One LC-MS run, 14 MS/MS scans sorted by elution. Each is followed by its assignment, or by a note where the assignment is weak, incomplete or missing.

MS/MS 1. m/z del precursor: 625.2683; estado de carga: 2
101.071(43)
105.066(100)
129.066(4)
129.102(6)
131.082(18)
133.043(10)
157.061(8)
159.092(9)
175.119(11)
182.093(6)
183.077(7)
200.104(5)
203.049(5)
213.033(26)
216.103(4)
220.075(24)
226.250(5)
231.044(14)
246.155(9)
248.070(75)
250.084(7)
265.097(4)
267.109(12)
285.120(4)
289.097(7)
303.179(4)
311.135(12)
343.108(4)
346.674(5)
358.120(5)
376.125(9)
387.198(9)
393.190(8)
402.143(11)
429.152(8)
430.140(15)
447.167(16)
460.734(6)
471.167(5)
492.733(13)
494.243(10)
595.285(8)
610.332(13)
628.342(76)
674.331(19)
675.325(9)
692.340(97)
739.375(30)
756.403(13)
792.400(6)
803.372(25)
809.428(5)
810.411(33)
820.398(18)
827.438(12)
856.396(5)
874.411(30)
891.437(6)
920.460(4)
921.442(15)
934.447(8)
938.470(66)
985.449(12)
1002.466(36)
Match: SC[+57.0215]QAQ[-17.0265]PTTM[+15.9949]AR
Posterior probability: 65%
Close rivals: nothing close
Ion assignments: 692.340 = y6; 628.342 = y6-CH4SO; 248.070 = b2; 938.470 = y9-CH4SO; 101.071 = Imm-Q; 1002.466 = y9; 810.411 = y8-CH4SO; 874.411 = y8; 739.375 = y7-CH4SO; 803.372 = y7; 220.075 = a2; 674.331 = y6-H2O; 447.167 = b4; 430.140 = b4-NH3; 492.733 = y9-H2O 2+; 311.135 = int(QAQ[-17.0265]); 985.449 = y9-NH3; 175.119 = y1; 133.043 = Imm-C(cam); 494.243 = y4; 376.125 = b3; 246.155 = y2; 595.285 = y5; 393.190 = y3; 429.152 = b4-H2O; 289.097 = int(C[+57.0215]Q); 183.077 = int(AQ[-17.0265]); 471.167 = int(C[+57.0215]QAQ[-17.0265]); 346.674 = y6 2+; 200.104 = int(QA); 358.120 = b3-H2O; 856.396 = y8-H2O

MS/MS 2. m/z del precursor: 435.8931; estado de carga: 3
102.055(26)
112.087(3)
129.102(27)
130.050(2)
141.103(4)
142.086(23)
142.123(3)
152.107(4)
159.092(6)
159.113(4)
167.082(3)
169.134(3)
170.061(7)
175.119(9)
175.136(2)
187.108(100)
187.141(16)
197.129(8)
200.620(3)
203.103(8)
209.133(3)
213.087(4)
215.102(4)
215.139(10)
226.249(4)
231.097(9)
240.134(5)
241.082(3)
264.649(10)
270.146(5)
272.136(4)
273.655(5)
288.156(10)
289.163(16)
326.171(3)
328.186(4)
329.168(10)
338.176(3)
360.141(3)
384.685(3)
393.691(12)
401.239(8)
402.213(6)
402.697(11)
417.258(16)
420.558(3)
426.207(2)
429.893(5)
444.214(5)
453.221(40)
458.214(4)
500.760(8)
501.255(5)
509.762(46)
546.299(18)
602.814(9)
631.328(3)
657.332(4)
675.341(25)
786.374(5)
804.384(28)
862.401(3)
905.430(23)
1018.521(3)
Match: TK[+58.0055]LTEEEKNR
Posterior probability: 75%
Close rivals: nothing close
Ion assignments: 509.762 = y8 2+; 453.221 = y7 2+; 804.384 = y6; 102.055 = Imm-E; 675.341 = y5; 905.430 = y7; 546.299 = y4; 417.258 = y3; 289.163 = y2; 393.691 = y6-H2O 2+; 402.697 = y6 2+; 329.168 = y5-H2O 2+; 288.156 = b2; 264.649 = y4-H2O 2+; 215.139 = int(LT); 175.119 = y1; 602.814 = y9 2+; 231.097 = int(TE); 203.103 = int(TE-CO); 500.760 = y8-H2O 2+; 401.239 = b3; 197.129 = int(LT-H2O); 402.213 = y9 3+; 273.655 = y4 2+; 501.255 = y8-NH3 2+; 270.146 = b2-H2O; 444.214 = y7-H2O 2+; 429.893 = precursor-H2O 3+; 786.374 = y6-H2O; 213.087 = int(TE-H2O); 272.136 = y2-NH3; 657.332 = y5-H2O; 200.620 = y3-NH3 2+; 209.133 = y3 2+; 631.328 = b5; 338.176 = y5 2+; 1018.521 = y8; 360.141 = int(TEE); 112.087 = Imm-R-NH3

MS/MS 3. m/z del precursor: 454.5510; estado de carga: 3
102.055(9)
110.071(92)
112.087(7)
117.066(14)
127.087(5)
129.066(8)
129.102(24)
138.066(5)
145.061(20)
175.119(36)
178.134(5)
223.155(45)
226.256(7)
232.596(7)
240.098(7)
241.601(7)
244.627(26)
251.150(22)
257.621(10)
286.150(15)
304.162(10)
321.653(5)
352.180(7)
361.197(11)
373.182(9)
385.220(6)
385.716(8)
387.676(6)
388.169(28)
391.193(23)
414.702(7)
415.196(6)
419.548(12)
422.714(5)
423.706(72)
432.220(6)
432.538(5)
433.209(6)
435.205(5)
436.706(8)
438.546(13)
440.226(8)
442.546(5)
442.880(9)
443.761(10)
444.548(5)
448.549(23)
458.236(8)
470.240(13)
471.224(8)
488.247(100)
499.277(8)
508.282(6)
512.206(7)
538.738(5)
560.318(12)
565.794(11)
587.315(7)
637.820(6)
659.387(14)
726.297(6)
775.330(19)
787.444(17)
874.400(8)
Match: HIQKEDVPSER with an aluminium ion in place of three protons (+23.958 Da); the site is not settled
Posterior probability: 90%
Close rivals: nothing close
Ion assignments: 488.247 = y4; 110.071 = Imm-H; 223.155 = a2; 175.119 = y1; 388.169 = b6 2+; 244.627 = y4 2+; 391.193 = y3; 448.549 = precursor-H2O 3+; 251.150 = b2; 775.330 = b6; 286.150 = y2-H2O; 470.240 = y4-H2O; 361.197 = b3-H2O; 304.162 = y2; 373.182 = y3-H2O; 102.055 = Imm-E; 874.400 = b7; 471.224 = y4-NH3; 587.315 = y5; 112.087 = Imm-R-NH3; 726.297 = y6

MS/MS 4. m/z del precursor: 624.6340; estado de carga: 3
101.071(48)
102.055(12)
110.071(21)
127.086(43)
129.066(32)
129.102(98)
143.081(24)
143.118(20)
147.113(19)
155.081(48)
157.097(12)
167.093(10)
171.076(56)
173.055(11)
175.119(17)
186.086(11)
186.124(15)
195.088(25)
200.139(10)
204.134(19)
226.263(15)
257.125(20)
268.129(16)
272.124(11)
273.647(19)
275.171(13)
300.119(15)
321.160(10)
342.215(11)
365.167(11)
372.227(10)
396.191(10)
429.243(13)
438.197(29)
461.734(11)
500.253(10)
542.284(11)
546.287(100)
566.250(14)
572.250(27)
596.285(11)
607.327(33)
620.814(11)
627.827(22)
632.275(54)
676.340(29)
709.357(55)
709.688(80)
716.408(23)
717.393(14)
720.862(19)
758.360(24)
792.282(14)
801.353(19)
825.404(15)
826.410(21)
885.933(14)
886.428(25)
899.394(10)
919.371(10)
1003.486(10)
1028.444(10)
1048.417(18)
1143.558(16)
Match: GHP[+15.9949]GPP[+15.9949]GPP[+15.9949]GEQGLP[+15.9949]GTAGK
Posterior probability: 65%
Close rivals: nothing close
Ion assignments: 546.287 = y6; 129.102 = y1-H2O; 632.275 = b7; 101.071 = Imm-Q; 438.197 = int(P[+15.9949]GPP[+15.9949]G); 195.088 = b2; 716.408 = y8; 110.071 = Imm-H; 147.113 = y1; 204.134 = y2; 273.647 = y6 2+; 268.129 = int(P[+15.9949]GP); 1143.558 = y12; 300.119 = int(P[+15.9949]GE); 186.124 = y2-H2O; 275.171 = y3; 102.055 = Imm-E; 365.167 = b8 2+; 620.814 = y13 2+; 272.124 = int(P[+15.9949]GT); 1028.444 = b11; 899.394 = b10; 167.093 = a2

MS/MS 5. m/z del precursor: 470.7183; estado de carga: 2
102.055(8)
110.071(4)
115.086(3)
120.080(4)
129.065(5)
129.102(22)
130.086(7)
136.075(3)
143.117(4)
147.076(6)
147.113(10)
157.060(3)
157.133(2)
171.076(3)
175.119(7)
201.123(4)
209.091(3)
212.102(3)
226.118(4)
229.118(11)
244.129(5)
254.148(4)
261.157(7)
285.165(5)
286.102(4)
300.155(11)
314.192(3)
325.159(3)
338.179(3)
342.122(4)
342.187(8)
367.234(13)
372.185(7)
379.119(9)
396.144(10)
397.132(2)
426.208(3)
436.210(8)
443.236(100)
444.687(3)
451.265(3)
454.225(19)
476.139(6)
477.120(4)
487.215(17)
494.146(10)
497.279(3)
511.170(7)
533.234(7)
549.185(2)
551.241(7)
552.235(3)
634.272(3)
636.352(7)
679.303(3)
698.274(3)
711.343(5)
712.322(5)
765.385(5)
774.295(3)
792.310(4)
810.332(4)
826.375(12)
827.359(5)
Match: IDALNENK with an aluminium ion in place of three protons (+23.958 Da); the site is not settled
Posterior probability: 90%
Close rivals: nothing close
Ion assignments: 129.102 = y1-H2O; 300.155 = b3; 229.118 = b2; 147.113 = y1; 396.144 = y3-H2O; 130.086 = y1-NH3; 511.170 = y4-NH3; 261.157 = y2; 712.322 = y6; 827.359 = y7; 244.129 = y2-NH3; 201.123 = a2; 810.332 = y7-NH3; 397.132 = y3-NH3

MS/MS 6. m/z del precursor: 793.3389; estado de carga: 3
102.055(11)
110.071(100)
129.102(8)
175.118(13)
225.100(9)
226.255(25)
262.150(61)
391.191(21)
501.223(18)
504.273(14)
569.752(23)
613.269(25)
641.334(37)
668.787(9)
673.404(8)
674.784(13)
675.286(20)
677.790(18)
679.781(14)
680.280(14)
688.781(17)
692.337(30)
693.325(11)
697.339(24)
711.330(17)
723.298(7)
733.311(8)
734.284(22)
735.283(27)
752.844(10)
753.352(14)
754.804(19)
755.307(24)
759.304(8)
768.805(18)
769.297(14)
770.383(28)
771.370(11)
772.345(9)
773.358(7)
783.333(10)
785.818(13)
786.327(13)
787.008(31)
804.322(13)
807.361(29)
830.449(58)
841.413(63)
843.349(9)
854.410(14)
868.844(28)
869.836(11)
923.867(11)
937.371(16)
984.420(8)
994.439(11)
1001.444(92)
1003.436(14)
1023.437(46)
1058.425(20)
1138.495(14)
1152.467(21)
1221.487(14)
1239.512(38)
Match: RSIGYDDTDESHC[+57.0215]AEHIESR isolated at M+1
Posterior probability: 99%
Close rivals: nothing close
Molecular formula: C95H145N31O39S
Backbone bonds with an ion: 13 of 19
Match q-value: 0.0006
Ion assignments: 110.071 = Imm-H; 1001.444 = y8; 841.413 = y7; 262.150 = y2; 1023.437 = b9; 1239.512 = b11; 641.334 = y5; 787.008 = precursor-H2O 3+; 692.337 = b6; 807.361 = b7; 868.844 = b15 2+; 770.383 = y6; 613.269 = y10 2+; 569.752 = y9 2+; 391.191 = y3; 1152.467 = b10; 1058.425 = b18 2+; 768.805 = b13 2+; 501.223 = y8 2+; 677.790 = y11 2+; 688.781 = b12 2+; 937.371 = b16 2+; 504.273 = y4; 753.352 = y6-NH3; 1221.487 = b11-H2O; 1138.495 = y9; 680.280 = b12-NH3 2+; 679.781 = b12-H2O 2+; 175.118 = y1; 785.818 = y13 2+; 804.322 = b14 2+; 102.055 = Imm-E; 843.349 = y14 2+; 668.787 = y11-H2O 2+; 984.420 = y8-NH3

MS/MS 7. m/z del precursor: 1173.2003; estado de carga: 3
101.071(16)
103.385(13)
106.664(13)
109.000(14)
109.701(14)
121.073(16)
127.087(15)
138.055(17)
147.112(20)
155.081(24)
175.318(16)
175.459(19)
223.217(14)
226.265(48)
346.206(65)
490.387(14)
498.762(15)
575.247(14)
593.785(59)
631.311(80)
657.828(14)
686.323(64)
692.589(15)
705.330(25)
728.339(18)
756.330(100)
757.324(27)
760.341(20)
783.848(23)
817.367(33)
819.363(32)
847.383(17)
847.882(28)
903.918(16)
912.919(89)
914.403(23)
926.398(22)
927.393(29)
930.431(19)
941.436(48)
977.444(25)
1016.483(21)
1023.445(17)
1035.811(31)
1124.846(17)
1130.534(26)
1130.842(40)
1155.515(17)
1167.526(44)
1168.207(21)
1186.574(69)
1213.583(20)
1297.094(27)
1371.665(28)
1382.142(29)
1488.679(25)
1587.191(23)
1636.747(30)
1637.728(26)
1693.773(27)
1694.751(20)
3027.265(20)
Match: GAP[+15.9949]GDRGEP[+15.9949]GPP[+15.9949]GPAGFAGPP[+15.9949]GADGQP[+15.9949]GAKGEP[+15.9949]GDAGAK
Posterior probability: 30%
Close rivals: nothing close
Ion assignments: 756.330 = b8; 912.919 = y20 2+; 631.311 = y7; 1186.574 = y13; 346.206 = y4; 686.323 = y15 2+; 593.785 = y13 2+; 941.436 = y21 2+; 1167.526 = precursor-NH3 3+; 817.367 = y9; 1636.747 = b18; 1371.665 = y15; 847.882 = b19 2+ isotope; 1693.773 = b19; 155.081 = int(GP); 926.398 = b10; 1016.483 = y11; 760.341 = y8; 147.112 = y1; 847.383 = b19 2+; 1023.445 = b11; 101.071 = a2; 903.918 = y20-H2O 2+; 127.087 = int(GP-CO); 657.828 = y14 2+

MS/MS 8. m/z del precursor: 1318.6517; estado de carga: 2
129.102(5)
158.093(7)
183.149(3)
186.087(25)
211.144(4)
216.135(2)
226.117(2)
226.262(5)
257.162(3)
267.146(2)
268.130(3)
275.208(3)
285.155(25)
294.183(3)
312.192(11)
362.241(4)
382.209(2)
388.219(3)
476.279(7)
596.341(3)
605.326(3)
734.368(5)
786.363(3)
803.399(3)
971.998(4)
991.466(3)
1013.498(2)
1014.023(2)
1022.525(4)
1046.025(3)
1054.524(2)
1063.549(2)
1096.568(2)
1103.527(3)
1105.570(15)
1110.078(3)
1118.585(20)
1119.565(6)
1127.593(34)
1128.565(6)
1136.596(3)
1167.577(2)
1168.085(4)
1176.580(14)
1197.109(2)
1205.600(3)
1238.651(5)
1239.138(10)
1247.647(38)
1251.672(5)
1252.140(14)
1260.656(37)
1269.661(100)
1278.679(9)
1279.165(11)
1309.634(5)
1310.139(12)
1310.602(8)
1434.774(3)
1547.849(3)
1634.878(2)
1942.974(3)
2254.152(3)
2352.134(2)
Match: NAVPITPTLNREQLSTS[+79.9663]EENSKK
Posterior probability: 80%
Close rivals: NAVPITPTLNREQLST[+79.9663]SEENSKK, probability 10%; NAVPITPTLNREQLS[+79.9663]TSEENSKK, probability 5%
Ion assignments (first sequence): 1269.661 = precursor-H3PO4 2+; 1127.593 = y20-H3PO4 2+; 285.155 = b3; 186.087 = b2; 1176.580 = y20 2+; 1310.139 = precursor-NH3 2+; 312.192 = int(PIT); 476.279 = y4; 158.093 = a2; 1309.634 = precursor-H2O 2+; 129.102 = y1-H2O; 734.368 = y6; 211.144 = int(PI); 971.998 = y17-H3PO4 2+; 1022.525 = y18-H3PO4 2+; 1168.085 = y20-H2O 2+ isotope; 362.241 = y3; 1547.849 = b14; 268.130 = b3-NH3; 991.466 = y9-H3PO4; 2254.152 = y20-H3PO4; 257.162 = a3; 1942.974 = y17-H3PO4; 605.326 = y5; 275.208 = y2; 596.341 = b6; 183.149 = int(PI-CO); 803.399 = y7-H3PO4; 1434.774 = b13; 294.183 = int(PIT-H2O); 1634.878 = b15; 216.135 = int(SK); 267.146 = b3-H2O; 1167.577 = y20-H2O 2+; 2352.134 = y20; 382.209 = b4

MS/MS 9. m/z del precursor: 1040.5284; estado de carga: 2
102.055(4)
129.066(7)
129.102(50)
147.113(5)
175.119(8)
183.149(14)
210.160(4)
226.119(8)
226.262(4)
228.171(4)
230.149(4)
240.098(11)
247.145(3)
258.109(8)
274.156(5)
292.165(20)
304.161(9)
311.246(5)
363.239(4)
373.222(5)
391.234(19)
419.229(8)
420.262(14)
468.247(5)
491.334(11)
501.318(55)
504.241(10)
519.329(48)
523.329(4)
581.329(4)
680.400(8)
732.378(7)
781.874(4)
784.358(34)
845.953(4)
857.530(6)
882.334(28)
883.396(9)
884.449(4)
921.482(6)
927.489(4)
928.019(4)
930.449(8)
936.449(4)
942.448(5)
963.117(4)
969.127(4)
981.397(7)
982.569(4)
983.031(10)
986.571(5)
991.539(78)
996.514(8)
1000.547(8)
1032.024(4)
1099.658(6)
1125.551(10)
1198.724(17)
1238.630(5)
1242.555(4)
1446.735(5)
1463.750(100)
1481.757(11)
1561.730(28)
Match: KYKVPQLEIVPNS[+79.9663]AEER
Posterior probability: 95%
Close rivals: nothing close
Molecular formula: C89H147N24O31P
Backbone bonds with an ion: 10 of 16
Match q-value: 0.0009
Ion assignments: 1463.750 = y13-H3PO4; 991.539 = precursor-H3PO4 2+; 501.318 = b4-H2O; 519.329 = b4; 784.358 = y7-H3PO4; 1561.730 = y13; 882.334 = y7; 292.165 = b2; 391.234 = int(YKV); 1198.724 = b10; 420.262 = b3; 491.334 = a4; 504.241 = y4; 1125.551 = y10-H3PO4; 304.161 = y2; 226.119 = int(PQ); 680.400 = int(PQLEIV); 175.119 = y1; 996.514 = y9-H3PO4; 981.397 = y8; 732.378 = y13-H3PO4 2+; 1099.658 = b9; 857.530 = b7; 1238.630 = y11-H3PO4; 468.247 = int(PQLE); 274.156 = b2-H2O; 986.571 = b8; 228.171 = int(KV); 581.329 = int(PQLEI); 845.953 = y15-H3PO4 2+; 1032.024 = precursor-NH3 2+; 102.055 = Imm-E; 927.489 = y16-H3PO4 2+

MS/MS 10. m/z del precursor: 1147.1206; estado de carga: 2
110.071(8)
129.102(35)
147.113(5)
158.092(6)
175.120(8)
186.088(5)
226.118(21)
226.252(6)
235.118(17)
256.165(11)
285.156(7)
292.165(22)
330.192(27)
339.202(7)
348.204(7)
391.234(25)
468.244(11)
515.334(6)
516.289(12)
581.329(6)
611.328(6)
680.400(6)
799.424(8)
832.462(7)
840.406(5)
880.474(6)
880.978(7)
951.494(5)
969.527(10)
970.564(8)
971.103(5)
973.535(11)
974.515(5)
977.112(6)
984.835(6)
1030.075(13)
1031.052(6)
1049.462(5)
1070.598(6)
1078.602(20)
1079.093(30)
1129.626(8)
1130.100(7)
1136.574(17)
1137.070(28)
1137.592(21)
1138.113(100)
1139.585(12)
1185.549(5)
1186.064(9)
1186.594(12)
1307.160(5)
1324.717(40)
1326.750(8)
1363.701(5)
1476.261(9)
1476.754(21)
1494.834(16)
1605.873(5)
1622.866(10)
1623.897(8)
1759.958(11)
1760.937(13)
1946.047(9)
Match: HPIK[+58.0055]HQGLPQEVLNENLLR
Posterior probability: 75%
Close rivals: nothing close
Ion assignments: 1138.113 = precursor-H2O 2+; 1324.717 = y11; 330.192 = b3-H2O; 226.118 = int(PQ); 1078.602 = y18 2+; 235.118 = b2; 1494.834 = y13; 1760.937 = b15-H2O; 1030.075 = y17 2+; 516.289 = b4-H2O; 1759.958 = y15; 468.244 = int(LPQE); 973.535 = y16 2+; 969.527 = b8; 1622.866 = y14; 1946.047 = y16; 110.071 = Imm-H; 799.424 = b6; 970.564 = y8; 175.120 = y1; 339.202 = int(LPQ); 348.204 = b3; 880.978 = y15 2+ isotope; 515.334 = y4; 158.092 = y1-NH3; 880.474 = y15 2+; 186.088 = int(QG); 1605.873 = y14-NH3

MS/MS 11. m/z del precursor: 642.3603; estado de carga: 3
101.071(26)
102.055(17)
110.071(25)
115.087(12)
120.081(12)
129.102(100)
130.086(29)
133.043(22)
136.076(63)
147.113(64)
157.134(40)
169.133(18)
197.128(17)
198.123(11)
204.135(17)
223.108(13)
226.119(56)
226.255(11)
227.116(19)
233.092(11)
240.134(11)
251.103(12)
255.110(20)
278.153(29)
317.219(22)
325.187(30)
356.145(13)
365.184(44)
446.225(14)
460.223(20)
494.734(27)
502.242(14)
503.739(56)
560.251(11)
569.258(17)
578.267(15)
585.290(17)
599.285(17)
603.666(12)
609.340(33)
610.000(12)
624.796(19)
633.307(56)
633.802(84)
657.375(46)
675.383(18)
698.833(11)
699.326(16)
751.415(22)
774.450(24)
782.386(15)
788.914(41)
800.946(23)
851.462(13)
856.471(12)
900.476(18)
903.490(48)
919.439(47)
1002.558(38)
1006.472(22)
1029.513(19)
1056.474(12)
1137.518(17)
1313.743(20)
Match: VPQVSTPTLVEVSRS[+27.9949]LGK
Posterior probability: 45%
Close rivals: VPQVSTPTLVEVS[+27.9949]RSLGK, probability 45%
Ion assignments (first sequence): 129.102 = y1-H2O; 147.113 = y1; 903.490 = y8; 657.375 = y12 2+; 1002.558 = y9; 609.340 = y17 3+; 325.187 = b3; 130.086 = y1-NH3; 101.071 = Imm-Q; 774.450 = y7; 800.946 = y15 2+; 317.219 = y3; 751.415 = y14 2+; 1313.743 = y12; 675.383 = y6; 169.133 = a2; 197.128 = b2; 102.055 = Imm-E; 204.135 = y2; 856.471 = y16-NH3 2+

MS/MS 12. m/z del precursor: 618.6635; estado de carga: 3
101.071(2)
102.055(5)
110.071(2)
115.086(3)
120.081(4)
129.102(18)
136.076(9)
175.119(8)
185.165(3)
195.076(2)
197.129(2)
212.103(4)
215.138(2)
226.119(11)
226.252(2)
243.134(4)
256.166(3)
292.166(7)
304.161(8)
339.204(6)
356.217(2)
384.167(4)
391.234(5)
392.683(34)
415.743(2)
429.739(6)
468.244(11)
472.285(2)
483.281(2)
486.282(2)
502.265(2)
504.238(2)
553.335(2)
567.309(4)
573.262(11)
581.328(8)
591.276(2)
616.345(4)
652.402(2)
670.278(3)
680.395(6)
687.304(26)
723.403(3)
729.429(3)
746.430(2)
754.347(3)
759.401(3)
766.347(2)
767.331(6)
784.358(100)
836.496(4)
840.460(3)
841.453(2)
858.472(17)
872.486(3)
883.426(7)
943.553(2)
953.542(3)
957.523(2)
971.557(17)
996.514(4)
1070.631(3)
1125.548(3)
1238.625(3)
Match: YKVPQLEIVPNS[-18.0106]AEER
Posterior probability: 85%
Close rivals: YKVPQLEIVPNSAE[-18.0106]ER, probability 5%
Molecular formula: C83H132N22O26
Backbone bonds with an ion: 12 of 15
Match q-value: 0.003
Ion assignments (first sequence): 784.358 = y7; 392.683 = y7 2+; 687.304 = y6; 858.472 = b7; 971.557 = b8; 573.262 = y5; 226.119 = int(PQ); 468.244 = int(PQLE); 136.076 = Imm-Y; 175.119 = y1; 581.328 = int(PQLEI); 304.161 = y2; 883.426 = y8; 292.166 = b2; 339.204 = int(PQL); 680.395 = int(PQLEIV); 429.739 = b7 2+; 767.331 = y7-NH3; 391.234 = b3; 102.055 = Imm-E; 384.167 = y7-NH3 2+; 212.103 = int(PN); 243.134 = int(LE); 996.514 = y9; 616.345 = b5; 1070.631 = b9; 729.429 = b6; 670.278 = y6-NH3; 1125.548 = y10; 840.460 = b7-H2O; 953.542 = b8-H2O; 486.282 = b8 2+; 101.071 = Imm-Q; 197.129 = int(VP); 215.138 = int(LE-CO); 766.347 = y7-H2O; 841.453 = b7-NH3; 504.238 = y4; 356.217 = b6-H2O 2+

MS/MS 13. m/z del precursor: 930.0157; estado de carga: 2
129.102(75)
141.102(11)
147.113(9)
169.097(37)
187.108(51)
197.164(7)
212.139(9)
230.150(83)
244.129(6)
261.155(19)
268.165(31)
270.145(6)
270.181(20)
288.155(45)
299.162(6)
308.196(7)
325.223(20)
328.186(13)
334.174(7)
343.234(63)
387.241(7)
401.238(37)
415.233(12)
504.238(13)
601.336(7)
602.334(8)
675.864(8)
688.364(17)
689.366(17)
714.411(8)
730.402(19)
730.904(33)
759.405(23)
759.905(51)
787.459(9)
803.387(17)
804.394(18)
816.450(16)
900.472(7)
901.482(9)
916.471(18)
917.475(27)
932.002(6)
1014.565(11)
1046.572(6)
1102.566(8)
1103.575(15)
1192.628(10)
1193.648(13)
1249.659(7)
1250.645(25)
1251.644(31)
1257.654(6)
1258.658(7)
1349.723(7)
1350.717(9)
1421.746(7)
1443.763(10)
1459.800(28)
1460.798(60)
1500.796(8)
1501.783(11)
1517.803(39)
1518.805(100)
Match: TKIPAVFK[+58.0055]IDALNENK
Posterior probability: 75%
Close rivals: nothing close
Ion assignments: 230.150 = b2; 129.102 = y1-H2O; 343.234 = b3; 268.165 = int(PAV); 325.223 = b3-H2O; 261.155 = y2; 916.471 = y8; 804.394 = y7 isotope; 803.387 = y7; 688.364 = y6; 504.238 = y4; 415.233 = int(PAVF); 147.113 = y1; 212.139 = b2-H2O; 1102.566 = y9; 601.336 = int(PAVFK[+58.0055]); 244.129 = y2-NH3

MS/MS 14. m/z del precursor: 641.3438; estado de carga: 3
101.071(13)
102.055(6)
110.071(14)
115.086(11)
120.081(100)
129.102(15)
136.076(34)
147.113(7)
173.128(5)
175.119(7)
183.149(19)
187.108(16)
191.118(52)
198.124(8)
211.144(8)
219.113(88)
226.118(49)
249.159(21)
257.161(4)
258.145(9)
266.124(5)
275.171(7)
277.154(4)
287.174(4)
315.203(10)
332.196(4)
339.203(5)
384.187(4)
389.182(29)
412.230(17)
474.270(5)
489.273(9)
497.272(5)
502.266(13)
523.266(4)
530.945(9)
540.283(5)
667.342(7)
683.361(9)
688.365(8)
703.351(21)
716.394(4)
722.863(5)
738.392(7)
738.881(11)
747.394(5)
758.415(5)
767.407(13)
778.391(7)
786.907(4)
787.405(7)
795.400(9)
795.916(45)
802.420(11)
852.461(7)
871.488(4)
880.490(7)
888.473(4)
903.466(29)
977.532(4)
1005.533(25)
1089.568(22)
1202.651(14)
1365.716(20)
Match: FALPQYLK[+58.0055]TVYQHQK
Posterior probability: 75%
Close rivals: nothing close
Ion assignments: 120.081 = Imm-F; 219.113 = b2; 191.118 = a2; 226.118 = int(PQ); 795.916 = y12 2+; 136.076 = Imm-Y; 389.182 = int(PQY); 903.466 = y7; 1089.568 = y8; 249.159 = int(YL-CO); 703.351 = y5; 1365.716 = y10; 183.149 = int(LP-CO); 412.230 = y3; 129.102 = y1-H2O; 1202.651 = y9; 110.071 = Imm-H; 101.071 = Imm-Q; 502.266 = int(LPQY); 802.420 = y6; 738.881 = y11-NH3 2+; 683.361 = y10 2+; 530.945 = y12 3+; 258.145 = y2-NH3; 198.124 = int(PQ-CO); 211.144 = int(LP); 688.365 = int(PQYLK[+58.0055]); 787.405 = y12-NH3 2+; 147.113 = y1; 738.392 = y11-H2O 2+; 852.461 = y13 2+; 275.171 = y2; 266.124 = int(QH); 339.203 = int(LPQ); 540.283 = y4; 747.394 = y11 2+; 786.907 = y12-H2O 2+; 277.154 = int(YL); 332.196 = b3; 257.161 = y2-H2O; 523.266 = y4-NH3

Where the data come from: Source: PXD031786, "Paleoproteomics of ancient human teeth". Sample from Homo sapiens. Sample conditions: material: ancient tooth. Peptides were produced with trypsin as the protease. Recorded on Orbitrap Exploris 480.